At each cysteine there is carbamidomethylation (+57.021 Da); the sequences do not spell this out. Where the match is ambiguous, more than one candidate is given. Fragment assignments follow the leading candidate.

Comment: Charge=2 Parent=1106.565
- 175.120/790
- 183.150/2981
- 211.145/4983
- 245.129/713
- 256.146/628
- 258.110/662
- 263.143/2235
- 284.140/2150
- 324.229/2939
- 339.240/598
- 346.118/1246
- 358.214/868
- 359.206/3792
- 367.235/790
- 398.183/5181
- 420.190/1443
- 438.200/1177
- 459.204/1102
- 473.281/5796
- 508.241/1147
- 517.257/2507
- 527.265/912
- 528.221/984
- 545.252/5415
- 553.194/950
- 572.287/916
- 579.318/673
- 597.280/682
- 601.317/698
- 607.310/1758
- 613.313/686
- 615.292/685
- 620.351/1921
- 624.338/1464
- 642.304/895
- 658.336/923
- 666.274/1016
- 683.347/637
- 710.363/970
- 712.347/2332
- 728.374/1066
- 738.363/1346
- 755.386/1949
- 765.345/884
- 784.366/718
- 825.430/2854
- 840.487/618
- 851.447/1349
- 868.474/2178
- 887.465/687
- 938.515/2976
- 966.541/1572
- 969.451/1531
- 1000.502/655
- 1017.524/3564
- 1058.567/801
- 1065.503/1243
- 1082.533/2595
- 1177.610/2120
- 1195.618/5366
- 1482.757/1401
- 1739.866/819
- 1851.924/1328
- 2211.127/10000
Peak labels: 263.14 y2, 473.28 y4, 620.35 y5, 1017.52 y8, 258.11 b2, 624.34 b6, 784.37 b7, 969.45 b9, 1082.53 b10, 1195.62 b11, 1739.87 b15, 1000.50 y8-NH3, 508.24 b5-NH3, 607.31 b6-NH3, 1065.50 b10-NH3, 1177.61 b11-H2O, 324.23 internal-IIP, 346.12 internal-CGQ, 358.21 internal-FPL, 367.24 internal-PLGV, 398.18 internal-PWN, 459.20 internal-CGQI, 527.27 internal-PLGVC, 545.25 internal-PWNF, 642.30 internal-PWNFP, 755.39 internal-PWNFPL
Proposed peptide: QEPLGVCGQIIPWNFPLLM [0.99]
Modifications: only the fixed ones | Formula: C103H158N24O26S2 | Calculated mass: 2211.1221 Da | Bonds covered: 9 of 18 | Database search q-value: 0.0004 | Protein match: Aldehyde dehydrogenase (SMACR_08869, A0A8S8ZEQ2) | Position in protein: 154-172 | Species: Sordaria macrospora | Observed mass: 2211.115 Da | Termini: one end was not made by the enzyme | Residues whose order the peaks leave open: Q1-E2, P3-V6, G8-Q9, P12-N14, P16-L17, L18-M19

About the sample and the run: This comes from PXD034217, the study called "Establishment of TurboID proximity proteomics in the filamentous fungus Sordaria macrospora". Species: Sordaria macrospora. Experimental condition: material: mycelium; medium: Sordaria Westergaard's medium with 50 nM biotin and 40 mg/L arginine; time: 4 days growth; treatment: biotin boost 10 µM, 30 min; extract: biotin affinity purification (Strep-Tactin). Peptides were generated by digestion with trypsin. Measured on Q Exactive HF. Charge deconvolution was applied to those fragments whose charge was readable.